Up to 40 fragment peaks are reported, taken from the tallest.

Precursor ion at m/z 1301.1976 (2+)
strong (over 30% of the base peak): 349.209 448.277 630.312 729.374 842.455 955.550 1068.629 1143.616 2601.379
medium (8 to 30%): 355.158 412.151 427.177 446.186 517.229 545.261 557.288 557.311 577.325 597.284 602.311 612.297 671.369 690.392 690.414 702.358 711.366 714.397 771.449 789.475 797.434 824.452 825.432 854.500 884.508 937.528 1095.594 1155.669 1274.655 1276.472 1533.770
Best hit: LATDTQVILLSATMPQEVLEVTTK
Confidence in the match: confident, 99%
Modifications: none | Chemical formula: C114H197N27O39S | Calculated monoisotopic mass: 2600.3983 Da | Neutral mass: 2600.381 Da | Order not shown by the fragments: L1-Q6, A12-T13, P15-E17, T22-K24
Identified fragments:
842.455 b8
1143.616 y10
955.550 b9
729.374 b7
630.312 b6
349.209 y3
448.277 y4
1068.629 b10
711.366 b7-H2O
824.452 b8-H2O
1533.770 y14
612.297 b6-H2O
1274.655 y11
789.475 y7
577.325 y5
771.449 y7-H2O
446.186 TDTQ internal
825.432 b8-NH3
355.158 PQE internal
602.311 a6
937.528 b9-H2O
690.414 y6
1155.669 b11

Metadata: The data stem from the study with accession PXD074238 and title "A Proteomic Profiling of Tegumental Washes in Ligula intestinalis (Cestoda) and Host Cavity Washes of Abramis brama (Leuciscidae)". Experimental condition: extract: PBS wash with protease inhibitors. The proteins had been digested by trypsin. Measured on timsTOF Pro.